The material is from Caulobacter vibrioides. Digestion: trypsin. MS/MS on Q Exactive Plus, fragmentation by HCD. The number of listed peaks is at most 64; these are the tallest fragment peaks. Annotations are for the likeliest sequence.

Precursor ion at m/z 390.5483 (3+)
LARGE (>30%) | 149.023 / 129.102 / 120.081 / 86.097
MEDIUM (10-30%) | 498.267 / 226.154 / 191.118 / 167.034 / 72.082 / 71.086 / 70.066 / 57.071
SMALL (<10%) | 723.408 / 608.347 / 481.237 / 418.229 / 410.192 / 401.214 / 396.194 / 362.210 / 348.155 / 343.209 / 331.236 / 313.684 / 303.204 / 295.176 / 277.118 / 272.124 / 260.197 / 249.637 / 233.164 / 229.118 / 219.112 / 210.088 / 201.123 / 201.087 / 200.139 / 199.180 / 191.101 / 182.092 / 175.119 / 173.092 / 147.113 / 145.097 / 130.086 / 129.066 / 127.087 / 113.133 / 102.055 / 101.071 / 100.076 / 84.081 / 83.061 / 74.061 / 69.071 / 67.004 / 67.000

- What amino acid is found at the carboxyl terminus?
  It is arginine (R).

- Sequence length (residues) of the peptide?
  10 amino acid residues.

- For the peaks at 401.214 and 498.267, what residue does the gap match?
  Gap 97.053: proline (P), residue mass 97.053.

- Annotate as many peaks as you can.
  70.066 = imm P; 84.081 = imm K-NH3; 86.097 = imm L/I; 102.055 = imm E; 120.081 = imm F; 175.119 = y1; 191.118 = a2; 219.112 = b2; 249.637 = y4 2+; 313.684 = y5 2+; 362.210 = y6 2+; 401.214 = y3; 481.237 = y4-NH3; 498.267 = y4; 608.347 = y5-H2O; 723.408 = y6

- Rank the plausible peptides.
  AFLDPKPPER 99%

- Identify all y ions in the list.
  y1, y3, y4, y5 and y6.